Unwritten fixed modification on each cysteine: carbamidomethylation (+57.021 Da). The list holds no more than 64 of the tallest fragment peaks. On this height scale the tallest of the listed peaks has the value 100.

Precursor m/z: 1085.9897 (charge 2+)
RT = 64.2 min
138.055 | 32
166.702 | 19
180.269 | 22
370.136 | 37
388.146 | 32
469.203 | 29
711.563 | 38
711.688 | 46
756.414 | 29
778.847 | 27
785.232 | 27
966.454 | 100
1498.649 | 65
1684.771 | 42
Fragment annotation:
y7: 966.454
y12: 1498.649
y14: 1684.771
b4: 388.146
b4-H2O: 370.136
b5-H2O: 469.203
Suggested sequence: DGNTVSVDSSKDWAWNFSR
Estimated confidence: 0.60
Precursor neutral mass: 2169.965 Da

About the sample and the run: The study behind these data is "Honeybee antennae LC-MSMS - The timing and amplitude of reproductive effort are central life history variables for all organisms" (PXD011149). Material from Apis mellifera was analysed. The proteins underwent trypsin digestion. These spectra were measured on Q Exactive.